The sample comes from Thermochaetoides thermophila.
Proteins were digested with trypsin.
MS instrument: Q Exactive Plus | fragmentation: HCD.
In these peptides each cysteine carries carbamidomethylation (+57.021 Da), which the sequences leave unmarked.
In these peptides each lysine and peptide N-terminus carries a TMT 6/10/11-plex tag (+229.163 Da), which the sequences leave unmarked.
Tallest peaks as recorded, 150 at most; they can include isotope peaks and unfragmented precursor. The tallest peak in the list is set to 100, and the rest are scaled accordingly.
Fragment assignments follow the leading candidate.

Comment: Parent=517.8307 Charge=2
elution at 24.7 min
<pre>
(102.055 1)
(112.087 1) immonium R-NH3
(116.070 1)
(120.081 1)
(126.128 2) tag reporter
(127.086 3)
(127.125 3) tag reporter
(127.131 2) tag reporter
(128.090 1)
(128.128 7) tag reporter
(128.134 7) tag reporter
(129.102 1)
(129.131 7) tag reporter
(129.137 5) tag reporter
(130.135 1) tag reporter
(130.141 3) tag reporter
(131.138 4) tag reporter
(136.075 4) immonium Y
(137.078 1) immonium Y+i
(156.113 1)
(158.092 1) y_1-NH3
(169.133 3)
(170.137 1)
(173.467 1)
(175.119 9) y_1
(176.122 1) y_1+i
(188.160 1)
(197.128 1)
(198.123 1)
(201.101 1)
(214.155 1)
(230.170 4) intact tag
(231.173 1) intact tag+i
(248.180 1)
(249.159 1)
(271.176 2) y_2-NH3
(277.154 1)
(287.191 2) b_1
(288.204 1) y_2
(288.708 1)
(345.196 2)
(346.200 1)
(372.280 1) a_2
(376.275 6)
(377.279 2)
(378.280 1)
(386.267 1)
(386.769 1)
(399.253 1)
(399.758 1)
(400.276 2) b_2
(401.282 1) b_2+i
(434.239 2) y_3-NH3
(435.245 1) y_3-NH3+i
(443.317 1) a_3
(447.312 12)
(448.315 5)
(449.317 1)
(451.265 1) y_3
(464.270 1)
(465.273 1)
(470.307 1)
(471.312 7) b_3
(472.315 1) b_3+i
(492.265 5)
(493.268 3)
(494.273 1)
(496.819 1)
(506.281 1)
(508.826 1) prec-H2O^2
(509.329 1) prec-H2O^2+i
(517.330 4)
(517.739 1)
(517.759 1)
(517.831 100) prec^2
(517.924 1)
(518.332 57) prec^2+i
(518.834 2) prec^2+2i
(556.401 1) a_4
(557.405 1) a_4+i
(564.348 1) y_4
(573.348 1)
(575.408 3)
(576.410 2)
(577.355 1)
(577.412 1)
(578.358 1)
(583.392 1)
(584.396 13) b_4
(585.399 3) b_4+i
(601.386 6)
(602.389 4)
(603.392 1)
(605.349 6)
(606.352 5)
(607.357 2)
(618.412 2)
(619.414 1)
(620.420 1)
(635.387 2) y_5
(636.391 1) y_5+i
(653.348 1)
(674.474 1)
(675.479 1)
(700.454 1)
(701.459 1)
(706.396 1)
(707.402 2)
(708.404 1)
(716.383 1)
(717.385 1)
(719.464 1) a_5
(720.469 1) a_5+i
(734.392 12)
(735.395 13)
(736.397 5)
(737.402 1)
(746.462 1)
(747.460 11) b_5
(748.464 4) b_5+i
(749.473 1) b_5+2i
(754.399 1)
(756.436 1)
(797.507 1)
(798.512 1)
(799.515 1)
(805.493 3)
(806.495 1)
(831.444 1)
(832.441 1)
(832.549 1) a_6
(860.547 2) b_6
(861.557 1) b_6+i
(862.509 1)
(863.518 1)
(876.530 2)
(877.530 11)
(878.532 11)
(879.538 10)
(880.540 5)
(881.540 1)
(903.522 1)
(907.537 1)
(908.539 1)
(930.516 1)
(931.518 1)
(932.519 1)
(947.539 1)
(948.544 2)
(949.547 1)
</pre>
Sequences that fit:
* GIAIYLR 0.99
Mods: only the fixed ones
Monoisotopic mass: 1033.6487 Da
Precursor mass error: -1.8 ppm
Intensity explained: 59%
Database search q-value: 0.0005
Protein: Aminopeptidase (CTHT_0020550, G0S3C8)